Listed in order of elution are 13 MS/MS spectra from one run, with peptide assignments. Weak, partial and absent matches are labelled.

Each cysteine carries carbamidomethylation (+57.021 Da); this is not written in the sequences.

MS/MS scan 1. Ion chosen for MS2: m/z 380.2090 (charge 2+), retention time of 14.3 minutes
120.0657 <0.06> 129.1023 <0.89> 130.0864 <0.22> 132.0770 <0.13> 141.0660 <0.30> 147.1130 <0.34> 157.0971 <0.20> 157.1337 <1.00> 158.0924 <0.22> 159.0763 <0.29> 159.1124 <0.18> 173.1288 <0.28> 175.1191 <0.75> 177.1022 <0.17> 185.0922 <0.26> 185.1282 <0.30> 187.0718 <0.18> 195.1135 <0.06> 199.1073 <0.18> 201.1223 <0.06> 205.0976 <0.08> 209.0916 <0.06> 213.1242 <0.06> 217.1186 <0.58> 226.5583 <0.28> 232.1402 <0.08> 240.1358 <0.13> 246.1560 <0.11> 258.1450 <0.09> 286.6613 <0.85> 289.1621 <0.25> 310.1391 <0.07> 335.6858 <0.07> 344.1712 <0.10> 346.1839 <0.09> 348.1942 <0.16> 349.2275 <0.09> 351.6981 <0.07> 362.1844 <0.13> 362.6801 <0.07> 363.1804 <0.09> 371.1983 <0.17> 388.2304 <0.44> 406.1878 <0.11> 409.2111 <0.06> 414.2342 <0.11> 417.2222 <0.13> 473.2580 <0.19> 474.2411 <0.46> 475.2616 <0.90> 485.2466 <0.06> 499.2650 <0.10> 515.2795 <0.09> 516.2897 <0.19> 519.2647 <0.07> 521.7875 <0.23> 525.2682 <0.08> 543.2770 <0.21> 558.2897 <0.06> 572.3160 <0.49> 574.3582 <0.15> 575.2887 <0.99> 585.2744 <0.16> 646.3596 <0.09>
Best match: ALTGANGR [very strong, 99%]
Assignments:
157.1337 a2
158.0924 y1-NH3
175.1191 y1
185.1282 b2
232.1402 y2
335.6858 y7-H2O^2
346.1839 y3
414.2342 b5
417.2222 y4
474.2411 y5
575.2887 y6

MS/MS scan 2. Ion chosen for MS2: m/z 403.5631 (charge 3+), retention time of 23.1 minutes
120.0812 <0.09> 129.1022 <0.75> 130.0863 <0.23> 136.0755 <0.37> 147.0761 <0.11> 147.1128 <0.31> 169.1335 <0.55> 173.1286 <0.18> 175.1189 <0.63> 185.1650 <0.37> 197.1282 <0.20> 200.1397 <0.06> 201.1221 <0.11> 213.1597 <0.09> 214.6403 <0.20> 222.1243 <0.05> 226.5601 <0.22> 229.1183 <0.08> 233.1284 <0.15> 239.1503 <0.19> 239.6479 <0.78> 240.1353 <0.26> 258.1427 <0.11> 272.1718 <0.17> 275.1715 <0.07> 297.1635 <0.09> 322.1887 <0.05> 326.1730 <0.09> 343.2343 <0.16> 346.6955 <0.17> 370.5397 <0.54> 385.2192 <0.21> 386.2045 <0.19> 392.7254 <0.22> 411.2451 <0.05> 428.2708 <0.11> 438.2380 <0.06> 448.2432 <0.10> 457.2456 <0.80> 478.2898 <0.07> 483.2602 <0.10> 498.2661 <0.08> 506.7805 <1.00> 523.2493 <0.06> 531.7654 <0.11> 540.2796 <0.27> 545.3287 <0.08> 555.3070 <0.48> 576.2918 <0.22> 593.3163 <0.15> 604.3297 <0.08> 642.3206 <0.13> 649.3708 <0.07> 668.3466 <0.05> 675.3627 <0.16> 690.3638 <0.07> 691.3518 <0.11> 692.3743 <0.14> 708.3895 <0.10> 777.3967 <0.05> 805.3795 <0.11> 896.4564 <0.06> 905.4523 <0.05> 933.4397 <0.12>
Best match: VPVEVQEPRR [very strong, 99%]
Assignments:
169.1335 a2
175.1189 y1
197.1282 b2
214.6403 y3^2
326.1730 int(PVE)
370.5397 y9^3
392.7254 y6^2
411.2451 y3-NH3
428.2708 y3
448.2432 y7-H2O^2
457.2456 y7^2
498.2661 y8-NH3^2
506.7805 y8^2
555.3070 y9^2
668.3466 y5-NH3
896.4564 y7-NH3

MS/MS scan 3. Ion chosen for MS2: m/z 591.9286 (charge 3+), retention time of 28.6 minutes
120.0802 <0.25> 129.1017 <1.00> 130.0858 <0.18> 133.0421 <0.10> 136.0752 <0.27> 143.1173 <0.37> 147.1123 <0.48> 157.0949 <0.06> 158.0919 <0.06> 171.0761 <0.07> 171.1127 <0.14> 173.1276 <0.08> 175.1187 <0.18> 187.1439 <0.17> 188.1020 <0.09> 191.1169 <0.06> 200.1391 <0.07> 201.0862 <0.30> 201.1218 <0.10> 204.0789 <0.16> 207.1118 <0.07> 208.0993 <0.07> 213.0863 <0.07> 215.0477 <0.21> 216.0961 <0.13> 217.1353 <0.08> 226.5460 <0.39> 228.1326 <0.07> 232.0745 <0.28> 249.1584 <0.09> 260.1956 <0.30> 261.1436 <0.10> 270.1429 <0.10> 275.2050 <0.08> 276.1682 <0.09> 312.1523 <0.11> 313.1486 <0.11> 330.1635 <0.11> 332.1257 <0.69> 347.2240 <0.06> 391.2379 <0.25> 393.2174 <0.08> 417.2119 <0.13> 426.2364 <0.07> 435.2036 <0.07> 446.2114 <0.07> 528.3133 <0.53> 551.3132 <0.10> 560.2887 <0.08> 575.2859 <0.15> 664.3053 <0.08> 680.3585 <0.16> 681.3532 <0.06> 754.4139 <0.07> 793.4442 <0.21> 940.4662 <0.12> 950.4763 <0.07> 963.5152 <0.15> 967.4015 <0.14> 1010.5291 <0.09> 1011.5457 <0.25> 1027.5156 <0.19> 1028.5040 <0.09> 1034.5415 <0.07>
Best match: ACNTDNASM[Oxidation]IEEFKK [very strong, 99%]
Assignments:
120.0802 imm. F
129.1017 y1-H2O
130.0858 y1-NH3
133.0421 imm. C(cam)
147.1123 y1
204.0789 a2
232.0745 b2
275.2050 y2
276.1682 y4^2
551.3132 y4
664.3053 y11^2
680.3585 y5
793.4442 y6
940.4662 y7
963.5152 y8-CH4SO
1027.5156 y8
1034.5415 y9-CH4SO

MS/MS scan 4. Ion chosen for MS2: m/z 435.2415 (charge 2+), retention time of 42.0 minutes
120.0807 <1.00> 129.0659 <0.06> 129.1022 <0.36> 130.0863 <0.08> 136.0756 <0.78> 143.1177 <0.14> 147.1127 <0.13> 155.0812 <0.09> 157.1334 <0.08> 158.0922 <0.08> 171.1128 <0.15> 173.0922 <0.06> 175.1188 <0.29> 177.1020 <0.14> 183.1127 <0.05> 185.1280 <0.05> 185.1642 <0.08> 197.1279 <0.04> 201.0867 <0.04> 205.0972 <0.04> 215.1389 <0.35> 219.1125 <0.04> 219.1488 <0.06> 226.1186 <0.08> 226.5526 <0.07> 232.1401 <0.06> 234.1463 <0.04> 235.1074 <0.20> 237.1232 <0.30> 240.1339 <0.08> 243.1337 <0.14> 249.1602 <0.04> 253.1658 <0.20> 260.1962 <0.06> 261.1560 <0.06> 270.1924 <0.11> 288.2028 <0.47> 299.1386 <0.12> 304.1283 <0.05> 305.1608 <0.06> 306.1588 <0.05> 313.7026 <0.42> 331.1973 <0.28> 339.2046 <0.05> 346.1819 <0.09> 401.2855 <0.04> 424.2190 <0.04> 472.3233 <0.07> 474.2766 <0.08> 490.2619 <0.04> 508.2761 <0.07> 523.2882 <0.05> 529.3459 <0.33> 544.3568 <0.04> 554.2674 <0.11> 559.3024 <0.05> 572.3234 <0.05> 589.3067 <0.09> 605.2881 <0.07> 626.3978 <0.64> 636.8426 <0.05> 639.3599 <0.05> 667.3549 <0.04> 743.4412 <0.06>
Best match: YYLVPSK [very weak, 25%]
Assignments:
129.1022 y1-H2O
130.0863 y1-NH3
136.0756 imm. Y
147.1127 y1
234.1463 y2
299.1386 a2
331.1973 y3

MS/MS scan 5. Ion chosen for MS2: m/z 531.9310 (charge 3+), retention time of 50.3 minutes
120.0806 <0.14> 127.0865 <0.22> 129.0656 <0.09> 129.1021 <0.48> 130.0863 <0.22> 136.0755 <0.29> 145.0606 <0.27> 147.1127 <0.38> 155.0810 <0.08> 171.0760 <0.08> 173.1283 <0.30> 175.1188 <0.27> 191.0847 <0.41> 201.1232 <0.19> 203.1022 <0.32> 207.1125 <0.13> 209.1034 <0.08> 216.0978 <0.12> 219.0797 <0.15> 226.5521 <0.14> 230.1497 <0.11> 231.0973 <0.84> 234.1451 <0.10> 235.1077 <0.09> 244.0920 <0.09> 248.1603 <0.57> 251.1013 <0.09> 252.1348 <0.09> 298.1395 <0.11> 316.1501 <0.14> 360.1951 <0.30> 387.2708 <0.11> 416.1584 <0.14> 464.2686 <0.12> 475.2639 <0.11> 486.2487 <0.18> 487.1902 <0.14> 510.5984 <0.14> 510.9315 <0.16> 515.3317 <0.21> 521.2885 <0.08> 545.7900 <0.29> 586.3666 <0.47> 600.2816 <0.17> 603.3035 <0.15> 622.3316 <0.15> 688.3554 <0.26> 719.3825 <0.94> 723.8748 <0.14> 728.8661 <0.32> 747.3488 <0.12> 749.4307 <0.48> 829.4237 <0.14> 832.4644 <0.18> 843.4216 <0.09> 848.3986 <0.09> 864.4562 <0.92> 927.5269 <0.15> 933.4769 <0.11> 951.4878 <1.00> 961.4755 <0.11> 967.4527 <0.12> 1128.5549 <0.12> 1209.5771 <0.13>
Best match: M[Oxidation]AGLDDRLSELETK [strong, 90%]
Assignments:
129.1021 y1-H2O
130.0863 y1-NH3
147.1127 y1
155.0810 b2-CH4SO
191.0847 a2
219.0797 b2
230.1497 y2-H2O
248.1603 y2
510.5984 p-CH4SO^3
510.9315 p-CH4SO^3 iso1
545.7900 y9^2
603.3035 y10^2
688.3554 y12^2
723.8748 y13^2

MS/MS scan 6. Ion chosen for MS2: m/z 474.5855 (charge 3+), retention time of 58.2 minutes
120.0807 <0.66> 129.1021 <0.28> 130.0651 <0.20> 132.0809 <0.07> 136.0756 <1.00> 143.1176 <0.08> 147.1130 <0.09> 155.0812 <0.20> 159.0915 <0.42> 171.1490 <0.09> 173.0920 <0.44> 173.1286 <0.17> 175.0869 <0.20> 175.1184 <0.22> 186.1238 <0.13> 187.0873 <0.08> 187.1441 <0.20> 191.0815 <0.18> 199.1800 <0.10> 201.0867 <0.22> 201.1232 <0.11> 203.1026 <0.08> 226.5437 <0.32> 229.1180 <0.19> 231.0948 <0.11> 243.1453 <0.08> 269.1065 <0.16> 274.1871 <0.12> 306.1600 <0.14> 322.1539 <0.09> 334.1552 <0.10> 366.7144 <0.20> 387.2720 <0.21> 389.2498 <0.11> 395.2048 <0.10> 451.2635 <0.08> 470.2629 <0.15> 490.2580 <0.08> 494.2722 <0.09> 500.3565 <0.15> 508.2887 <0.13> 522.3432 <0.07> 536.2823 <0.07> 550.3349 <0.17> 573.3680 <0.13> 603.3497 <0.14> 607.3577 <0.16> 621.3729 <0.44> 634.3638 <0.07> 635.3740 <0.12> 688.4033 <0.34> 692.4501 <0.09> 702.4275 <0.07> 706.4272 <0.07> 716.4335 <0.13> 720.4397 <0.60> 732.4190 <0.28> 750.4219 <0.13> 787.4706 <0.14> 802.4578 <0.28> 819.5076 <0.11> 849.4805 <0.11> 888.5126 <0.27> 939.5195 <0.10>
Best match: AEFWTVDAINKK [strong, 95%]
Assignments:
120.0807 imm. F
129.1021 y1-H2O
147.1130 y1
159.0915 imm. W
173.0920 a2
201.0867 b2
389.2498 y3
573.3680 y5
688.4033 y6
787.4706 y7
888.5126 y8

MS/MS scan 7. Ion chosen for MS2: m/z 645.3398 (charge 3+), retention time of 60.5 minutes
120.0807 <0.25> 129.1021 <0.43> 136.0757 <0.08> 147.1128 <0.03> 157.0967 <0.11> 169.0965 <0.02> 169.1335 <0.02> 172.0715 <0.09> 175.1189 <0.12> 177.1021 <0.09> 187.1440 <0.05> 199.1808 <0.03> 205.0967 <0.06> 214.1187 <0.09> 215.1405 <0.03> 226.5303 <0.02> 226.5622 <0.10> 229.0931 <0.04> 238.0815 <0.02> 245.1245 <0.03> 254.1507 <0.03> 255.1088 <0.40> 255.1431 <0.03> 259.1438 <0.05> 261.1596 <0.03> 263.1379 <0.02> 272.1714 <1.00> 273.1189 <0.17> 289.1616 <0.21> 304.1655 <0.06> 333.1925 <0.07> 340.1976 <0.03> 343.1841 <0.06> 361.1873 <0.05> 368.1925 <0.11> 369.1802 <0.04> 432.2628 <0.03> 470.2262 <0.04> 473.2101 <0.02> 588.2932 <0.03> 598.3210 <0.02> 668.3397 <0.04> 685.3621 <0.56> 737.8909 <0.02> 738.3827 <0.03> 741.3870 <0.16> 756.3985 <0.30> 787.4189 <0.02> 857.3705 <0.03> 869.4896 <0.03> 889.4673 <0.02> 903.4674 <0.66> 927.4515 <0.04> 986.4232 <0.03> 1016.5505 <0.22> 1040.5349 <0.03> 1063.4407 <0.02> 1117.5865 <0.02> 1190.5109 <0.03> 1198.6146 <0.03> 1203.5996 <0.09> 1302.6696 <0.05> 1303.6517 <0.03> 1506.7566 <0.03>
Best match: GVGFVYLNNTKPGLSDPR [very strong, 99%]
Assignments:
120.0807 imm. F
129.1021 a2
136.0757 imm. Y
157.0967 b2
175.1189 y1
214.1187 b3
255.1431 y2-NH3
272.1714 y2
304.1655 int(VGF)
333.1925 a4
361.1873 b4
470.2262 int(PGLSD)
737.8909 y13^2
741.3870 y7
787.4189 y14^2
869.4896 y8
889.4673 y16^2
1198.6146 y11

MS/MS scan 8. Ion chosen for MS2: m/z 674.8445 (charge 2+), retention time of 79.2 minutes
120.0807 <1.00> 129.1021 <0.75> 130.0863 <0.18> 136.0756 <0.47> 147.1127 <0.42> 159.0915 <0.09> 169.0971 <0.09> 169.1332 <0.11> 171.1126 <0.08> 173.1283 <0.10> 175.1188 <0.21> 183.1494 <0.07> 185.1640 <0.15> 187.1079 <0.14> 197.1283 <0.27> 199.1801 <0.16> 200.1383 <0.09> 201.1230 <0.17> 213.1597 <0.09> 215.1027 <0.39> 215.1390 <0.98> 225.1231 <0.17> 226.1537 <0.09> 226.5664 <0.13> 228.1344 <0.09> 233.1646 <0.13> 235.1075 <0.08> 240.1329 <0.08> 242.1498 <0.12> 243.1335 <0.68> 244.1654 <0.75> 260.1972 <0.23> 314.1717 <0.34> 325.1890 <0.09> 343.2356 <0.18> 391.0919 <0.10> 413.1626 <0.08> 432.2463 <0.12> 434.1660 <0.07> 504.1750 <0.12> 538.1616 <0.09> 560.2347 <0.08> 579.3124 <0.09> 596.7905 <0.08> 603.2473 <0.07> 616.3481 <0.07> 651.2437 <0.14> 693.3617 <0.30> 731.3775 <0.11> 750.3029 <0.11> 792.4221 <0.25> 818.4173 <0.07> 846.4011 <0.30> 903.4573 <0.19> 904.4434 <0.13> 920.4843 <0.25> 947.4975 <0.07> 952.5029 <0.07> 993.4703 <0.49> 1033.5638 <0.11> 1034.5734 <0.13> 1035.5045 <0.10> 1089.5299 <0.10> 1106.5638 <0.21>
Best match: ELIFDDCIVPK [very strong, 99%]
Assignments:
120.0807 imm. F
129.1021 y1-H2O
130.0863 y1-NH3
147.1127 y1
169.1332 int(VP-CO)
185.1640 int(IV-CO)
197.1283 int(VP)
213.1597 int(IV)
215.1390 a2
225.1231 b2-H2O
226.1537 y2-H2O
243.1335 b2
244.1654 y2
343.2356 y3
391.0919 int(DDC)
504.1750 int(DDCI)
538.1616 int(FDDC)
616.3481 y5
731.3775 y6
846.4011 y7
993.4703 y8
1089.5299 y9-NH3
1106.5638 y9

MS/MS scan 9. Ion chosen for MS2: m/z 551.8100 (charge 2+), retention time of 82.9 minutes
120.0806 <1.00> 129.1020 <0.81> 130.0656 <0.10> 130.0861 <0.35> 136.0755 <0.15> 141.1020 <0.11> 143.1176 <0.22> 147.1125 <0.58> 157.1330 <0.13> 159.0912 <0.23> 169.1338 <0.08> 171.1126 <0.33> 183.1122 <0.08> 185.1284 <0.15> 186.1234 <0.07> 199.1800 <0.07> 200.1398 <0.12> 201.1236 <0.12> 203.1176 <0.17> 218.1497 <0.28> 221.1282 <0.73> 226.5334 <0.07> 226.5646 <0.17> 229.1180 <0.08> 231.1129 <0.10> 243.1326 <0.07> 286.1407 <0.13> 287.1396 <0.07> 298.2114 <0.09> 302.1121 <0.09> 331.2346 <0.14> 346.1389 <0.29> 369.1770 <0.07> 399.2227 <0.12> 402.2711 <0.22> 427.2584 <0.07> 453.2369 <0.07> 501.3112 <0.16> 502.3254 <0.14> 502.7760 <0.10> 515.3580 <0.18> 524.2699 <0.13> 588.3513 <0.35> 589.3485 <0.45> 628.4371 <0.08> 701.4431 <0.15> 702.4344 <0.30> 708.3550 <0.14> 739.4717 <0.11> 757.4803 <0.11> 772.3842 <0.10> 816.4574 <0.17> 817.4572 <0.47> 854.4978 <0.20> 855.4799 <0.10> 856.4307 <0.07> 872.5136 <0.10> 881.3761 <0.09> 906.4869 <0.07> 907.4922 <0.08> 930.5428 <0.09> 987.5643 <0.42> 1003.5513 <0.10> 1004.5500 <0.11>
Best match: T[Dehydrated]FDELIALAK [strong, 85%]
Assignments:
120.0806 imm. F
129.1020 y1-H2O
130.0861 y1-NH3
147.1125 y1
200.1398 y2-H2O
201.1236 y2-NH3
203.1176 a2
218.1497 y2
231.1129 b2
298.2114 int(LIA)
331.2346 y3
346.1389 b3
402.2711 y4
515.3580 y5
628.4371 y6
739.4717 y7-H2O
757.4803 y7
772.3842 b7
854.4978 y8-H2O
855.4799 y8-NH3
872.5136 y8

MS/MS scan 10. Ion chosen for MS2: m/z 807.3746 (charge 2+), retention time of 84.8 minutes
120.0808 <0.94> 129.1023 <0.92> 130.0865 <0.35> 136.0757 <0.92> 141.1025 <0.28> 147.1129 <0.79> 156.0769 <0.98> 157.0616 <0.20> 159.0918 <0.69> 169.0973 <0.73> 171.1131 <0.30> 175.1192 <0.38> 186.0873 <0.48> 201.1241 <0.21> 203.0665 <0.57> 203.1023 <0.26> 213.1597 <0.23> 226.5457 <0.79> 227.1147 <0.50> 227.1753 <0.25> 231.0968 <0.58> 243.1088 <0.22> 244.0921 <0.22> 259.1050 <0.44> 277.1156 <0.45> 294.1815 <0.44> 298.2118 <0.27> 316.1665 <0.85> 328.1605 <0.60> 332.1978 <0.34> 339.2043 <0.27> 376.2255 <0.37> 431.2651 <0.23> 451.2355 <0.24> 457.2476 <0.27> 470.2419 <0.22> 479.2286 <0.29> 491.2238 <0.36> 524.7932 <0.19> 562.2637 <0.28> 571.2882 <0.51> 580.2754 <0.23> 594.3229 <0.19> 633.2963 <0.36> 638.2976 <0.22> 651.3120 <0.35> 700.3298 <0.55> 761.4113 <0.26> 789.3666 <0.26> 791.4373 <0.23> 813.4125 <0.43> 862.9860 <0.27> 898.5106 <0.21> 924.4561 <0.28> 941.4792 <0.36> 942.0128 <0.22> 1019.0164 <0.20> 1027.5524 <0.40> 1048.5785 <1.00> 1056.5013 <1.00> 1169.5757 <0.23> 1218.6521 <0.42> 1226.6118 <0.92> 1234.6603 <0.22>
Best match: SN[Deamidated]GQGLDQLENYFK [strong, 95%]
Assignments:
120.0808 imm. F
129.1023 y1-H2O
130.0865 y1-NH3
136.0757 imm. Y
147.1129 y1
203.0665 b2
243.1088 int(GQG)
294.1815 y2
457.2476 y3
571.2882 y4
700.3298 y5
813.4125 y6
924.4561 y7-NH3
941.4792 y7
1056.5013 y8
1169.5757 y9
1226.6118 y10

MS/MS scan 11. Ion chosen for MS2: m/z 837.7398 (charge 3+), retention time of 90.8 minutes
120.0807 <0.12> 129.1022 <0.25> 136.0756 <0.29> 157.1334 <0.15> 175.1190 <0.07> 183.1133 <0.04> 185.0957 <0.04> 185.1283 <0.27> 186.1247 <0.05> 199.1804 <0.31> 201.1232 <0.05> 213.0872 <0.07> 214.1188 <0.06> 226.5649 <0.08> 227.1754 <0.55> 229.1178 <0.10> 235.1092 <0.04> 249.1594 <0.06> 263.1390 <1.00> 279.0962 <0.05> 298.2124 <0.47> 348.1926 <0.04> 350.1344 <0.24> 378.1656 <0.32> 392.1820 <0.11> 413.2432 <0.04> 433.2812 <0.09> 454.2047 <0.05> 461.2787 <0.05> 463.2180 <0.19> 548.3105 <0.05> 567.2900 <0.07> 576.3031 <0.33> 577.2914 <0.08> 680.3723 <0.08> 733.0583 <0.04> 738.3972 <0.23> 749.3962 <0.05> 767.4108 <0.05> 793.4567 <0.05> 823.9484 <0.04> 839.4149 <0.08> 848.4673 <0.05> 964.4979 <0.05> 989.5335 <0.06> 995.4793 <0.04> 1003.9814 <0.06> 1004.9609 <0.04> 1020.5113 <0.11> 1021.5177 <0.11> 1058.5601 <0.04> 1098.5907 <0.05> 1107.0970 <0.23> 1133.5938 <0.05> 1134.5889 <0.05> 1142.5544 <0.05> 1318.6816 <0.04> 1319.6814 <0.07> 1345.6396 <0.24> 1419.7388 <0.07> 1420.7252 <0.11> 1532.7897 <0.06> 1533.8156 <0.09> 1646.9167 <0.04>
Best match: IDYIEQ[Deamidated]AGFKPSDLENITWDR [weak, 55%]
Assignments:
120.0807 imm. F
136.0756 imm. Y
175.1190 y1
201.1232 a2
229.1178 b2
392.1820 b3
839.4149 y14^2
1003.9814 y17^2
1345.6396 y11

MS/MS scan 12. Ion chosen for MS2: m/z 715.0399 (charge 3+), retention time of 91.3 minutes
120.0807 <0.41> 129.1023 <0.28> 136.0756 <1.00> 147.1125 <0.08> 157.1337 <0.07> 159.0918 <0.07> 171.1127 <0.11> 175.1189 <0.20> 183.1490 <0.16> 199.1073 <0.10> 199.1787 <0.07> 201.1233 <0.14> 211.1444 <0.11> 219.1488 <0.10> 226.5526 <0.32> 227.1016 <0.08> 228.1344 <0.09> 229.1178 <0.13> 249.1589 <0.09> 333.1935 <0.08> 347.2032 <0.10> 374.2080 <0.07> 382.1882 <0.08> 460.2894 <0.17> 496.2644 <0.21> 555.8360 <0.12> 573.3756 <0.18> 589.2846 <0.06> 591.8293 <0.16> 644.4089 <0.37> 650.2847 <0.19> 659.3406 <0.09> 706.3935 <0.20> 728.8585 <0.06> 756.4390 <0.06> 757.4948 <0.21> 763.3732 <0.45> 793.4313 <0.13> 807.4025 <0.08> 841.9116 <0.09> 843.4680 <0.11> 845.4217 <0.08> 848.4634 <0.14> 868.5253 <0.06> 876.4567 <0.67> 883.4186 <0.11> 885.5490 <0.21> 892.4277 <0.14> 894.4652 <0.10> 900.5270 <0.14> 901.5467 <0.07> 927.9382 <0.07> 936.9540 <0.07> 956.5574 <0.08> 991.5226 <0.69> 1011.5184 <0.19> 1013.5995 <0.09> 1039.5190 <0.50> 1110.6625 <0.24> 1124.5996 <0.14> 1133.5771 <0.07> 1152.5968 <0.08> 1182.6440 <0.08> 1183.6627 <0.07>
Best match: RYDNTLIYIPTSPLYWK [strong, 90%]
Assignments:
129.1023 y1-H2O
136.0756 imm. Y
147.1125 y1
159.0918 imm. W
171.1127 int(PT-CO)
183.1490 int(IP-CO)
199.1073 int(PT)
211.1444 int(IP)
333.1935 y2
374.2080 int(YIP)
382.1882 b6^2
496.2644 y3
650.2847 b5
659.3406 int(PTSPLY)
706.3935 y5
763.3732 b6
793.4313 y6
848.4634 a7
876.4567 b7
894.4652 y7
991.5226 y8
1011.5184 a8
1039.5190 b8
1152.5968 b9

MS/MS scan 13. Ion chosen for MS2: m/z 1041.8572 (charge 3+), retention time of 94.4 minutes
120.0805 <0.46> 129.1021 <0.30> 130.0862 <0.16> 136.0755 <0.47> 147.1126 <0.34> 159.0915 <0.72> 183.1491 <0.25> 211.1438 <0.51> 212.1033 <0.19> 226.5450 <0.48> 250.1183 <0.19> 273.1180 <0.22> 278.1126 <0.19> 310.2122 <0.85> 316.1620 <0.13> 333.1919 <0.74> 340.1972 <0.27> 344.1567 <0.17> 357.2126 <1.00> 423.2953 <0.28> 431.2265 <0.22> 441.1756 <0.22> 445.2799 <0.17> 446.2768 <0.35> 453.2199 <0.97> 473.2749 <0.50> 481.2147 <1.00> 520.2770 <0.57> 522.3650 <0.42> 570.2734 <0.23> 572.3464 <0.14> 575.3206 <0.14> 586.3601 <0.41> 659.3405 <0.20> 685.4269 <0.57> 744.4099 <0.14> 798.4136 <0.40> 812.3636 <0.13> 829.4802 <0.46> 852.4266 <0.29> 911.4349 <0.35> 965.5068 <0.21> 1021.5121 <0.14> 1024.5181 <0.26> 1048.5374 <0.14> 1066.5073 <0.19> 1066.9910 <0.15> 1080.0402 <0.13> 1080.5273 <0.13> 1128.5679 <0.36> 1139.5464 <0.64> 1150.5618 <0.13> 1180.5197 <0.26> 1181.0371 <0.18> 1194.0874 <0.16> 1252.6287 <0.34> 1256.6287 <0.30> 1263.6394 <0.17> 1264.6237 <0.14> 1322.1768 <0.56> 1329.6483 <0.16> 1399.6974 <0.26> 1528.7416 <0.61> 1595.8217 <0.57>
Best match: GSQAHPSFVIDLFEPNKQYINYELWK [very strong, 99%]
Assignments:
120.0805 imm. F
129.1021 y1-H2O
130.0862 y1-NH3
136.0755 imm. Y
147.1126 y1
159.0915 imm. W
212.1033 int(PN)
250.1183 int(NY-CO)
273.1180 b3
278.1126 int(NY)
316.1620 y2-NH3
333.1919 y2
340.1972 int(PNK)
344.1567 b4
431.2265 int(PSFV)
446.2768 y3
453.2199 a5
481.2147 b5
570.2734 b11^2
575.3206 y4
659.3405 int(PSFVID)
798.4136 y12^2
812.3636 b8
852.4266 y6
911.4349 b9
965.5068 y7
1024.5181 b10
1080.0402 b19^2
1128.5679 y8
1139.5464 b11
1252.6287 b12
1256.6287 y9
1322.1768 y21^2
1399.6974 b13
1528.7416 b14
1595.8217 y12

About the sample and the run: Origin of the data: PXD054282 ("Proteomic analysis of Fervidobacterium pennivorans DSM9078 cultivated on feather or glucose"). Biological source: Fervidobacterium pennivorans DSM 9078. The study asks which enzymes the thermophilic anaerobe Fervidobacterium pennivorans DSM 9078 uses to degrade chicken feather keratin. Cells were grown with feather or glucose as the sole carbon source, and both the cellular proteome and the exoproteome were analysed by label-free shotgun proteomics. The sample: strain: DSM 9078; genome: CP003260. Digestion protease: trypsin. Mass spectrometer used: Orbitrap Exploris 480.